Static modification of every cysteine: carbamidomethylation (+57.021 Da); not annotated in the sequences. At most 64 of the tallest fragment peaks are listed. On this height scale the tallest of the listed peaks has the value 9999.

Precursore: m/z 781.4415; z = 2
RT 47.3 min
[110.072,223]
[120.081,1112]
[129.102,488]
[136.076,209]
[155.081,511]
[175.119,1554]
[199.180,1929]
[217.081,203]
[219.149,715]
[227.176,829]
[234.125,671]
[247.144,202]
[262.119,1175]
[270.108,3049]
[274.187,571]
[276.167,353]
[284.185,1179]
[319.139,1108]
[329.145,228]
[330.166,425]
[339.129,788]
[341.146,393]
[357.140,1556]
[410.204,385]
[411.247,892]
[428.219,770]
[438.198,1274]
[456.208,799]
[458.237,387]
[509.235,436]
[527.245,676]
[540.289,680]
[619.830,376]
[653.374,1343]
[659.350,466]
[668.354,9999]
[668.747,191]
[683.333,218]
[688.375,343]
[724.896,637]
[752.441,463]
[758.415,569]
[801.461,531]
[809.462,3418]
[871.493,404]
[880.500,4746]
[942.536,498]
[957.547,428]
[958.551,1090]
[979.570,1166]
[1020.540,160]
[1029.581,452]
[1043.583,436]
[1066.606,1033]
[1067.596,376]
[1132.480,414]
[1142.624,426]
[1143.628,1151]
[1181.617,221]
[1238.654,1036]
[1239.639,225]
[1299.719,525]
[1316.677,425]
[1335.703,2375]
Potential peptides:
- ILPGDSVAGVLEHVR [firm, 99%]
Mods: none
Molecular formula: C69H116N20O21
Monoisotopic mass: 1560.8624 Da
Intensity explained: 65%
Bond coverage: 14 of 14
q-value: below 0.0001
Protein match: Peptidase, M20E (Gly-X carboxypeptidase) subfamily (MXAN_2289, Q1DA13)
Neutral mass: 1560.868 Da
Stretches of unproven order: none
Fragment annotation:
[110.072,223] "immonium H"
[120.081,1112] "?"
[129.102,488] "?"
[136.076,209] "?"
[155.081,511] "internal-PG"
[175.119,1554] "y1"
[199.180,1929] "a2"
[217.081,203] "?"
[219.149,715] "?"
[227.176,829] "b2"
[234.125,671] "?"
[247.144,202] "?"
[262.119,1175] "?"
[270.108,3049] "internal-PGD"
[274.187,571] "y2"
[276.167,353] "?"
[284.185,1179] "?"
[319.139,1108] "?"
[329.145,228] "?"
[330.166,425] "?"
[339.129,788] "?"
[341.146,393] "?"
[357.140,1556] "internal-PGDS"
[410.204,385] "?"
[411.247,892] "y3"
[428.219,770] "?"
[438.198,1274] "?"
[456.208,799] "internal-PGDSV"
[458.237,387] "?"
[509.235,436] "?"
[527.245,676] "internal-PGDSVA"
[540.289,680] "y4"
[619.830,376] "y12 2+"
[653.374,1343] "y5"
[659.350,466] "y13-H2O 2+"
[668.354,9999] "y13 2+"
[668.747,191] "?"
[683.333,218] "?"
[688.375,343] "?"
[724.896,637] "y14 2+"
[752.441,463] "y6"
[758.415,569] "?"
[801.461,531] "?"
[809.462,3418] "y7"
[871.493,404] "?"
[880.500,4746] "y8"
[942.536,498] "?"
[957.547,428] "?"
[958.551,1090] "?"
[979.570,1166] "y9"
[1020.540,160] "?"
[1029.581,452] "?"
[1043.583,436] "?"
[1066.606,1033] "y10"
[1067.596,376] "?"
[1132.480,414] "?"
[1142.624,426] "?"
[1143.628,1151] "?"
[1181.617,221] "y11"
[1238.654,1036] "y12"
[1239.639,225] "?"
[1299.719,525] "?"
[1316.677,425] "?"
[1335.703,2375] "y13"

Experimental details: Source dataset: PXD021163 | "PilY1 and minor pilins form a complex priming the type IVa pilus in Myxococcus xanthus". The sample comes from Myxococcus xanthus DK 1622. Experimental condition: strain: DK1622 derivative. Digestion was done with trypsin. Instrument: Q Exactive.